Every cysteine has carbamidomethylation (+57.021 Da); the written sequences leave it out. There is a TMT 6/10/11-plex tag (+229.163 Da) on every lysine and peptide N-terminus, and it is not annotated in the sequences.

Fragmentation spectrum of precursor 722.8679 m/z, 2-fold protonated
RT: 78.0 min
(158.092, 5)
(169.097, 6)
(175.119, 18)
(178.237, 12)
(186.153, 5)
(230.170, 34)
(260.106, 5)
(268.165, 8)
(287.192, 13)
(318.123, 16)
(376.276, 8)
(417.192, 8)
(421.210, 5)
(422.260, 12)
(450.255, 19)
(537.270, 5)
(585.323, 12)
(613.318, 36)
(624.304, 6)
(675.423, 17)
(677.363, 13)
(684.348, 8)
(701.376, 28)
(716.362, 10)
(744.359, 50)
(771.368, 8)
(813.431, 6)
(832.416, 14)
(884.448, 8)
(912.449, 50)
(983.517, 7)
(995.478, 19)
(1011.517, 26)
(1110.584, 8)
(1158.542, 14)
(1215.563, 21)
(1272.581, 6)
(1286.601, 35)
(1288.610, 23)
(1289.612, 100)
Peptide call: GYYMPAVVCR - 0.99
PTMs: only the fixed ones
Calculated monoisotopic mass: 1443.7206 Da
Explained intensity: 62%
Backbone bonds with an ion: 8 of 9
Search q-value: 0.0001
Organism: Felis catus
Measured neutral mass: 1443.721 Da
Stretches of unproven order: P5-A6
Ions assigned: 158.09 y_1-NH3; 169.10 PA internal; 175.12 y_1; 230.17 whole tag; 260.11 VC internal; 268.17 PAV internal; 287.19 b_1; 318.12 y_2-NH3; 417.19 y_3-NH3; 422.26 a_2; 450.26 b_2; 585.32 a_3; 613.32 b_3; 684.35 y_6-NH3; 701.38 y_6; 716.36 a_4; 744.36 b_4; 832.42 y_7; 884.45 a_6; 912.45 b_6; 983.52 a_7; 995.48 y_8; 1011.52 b_7; 1110.58 b_8; 1158.54 y_9

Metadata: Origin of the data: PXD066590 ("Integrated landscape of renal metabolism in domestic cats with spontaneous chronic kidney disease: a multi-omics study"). The sample under study is from Felis catus. The sample: material: kidney medulla. The digest was prepared with trypsin. Acquired on Orbitrap Fusion Lumos.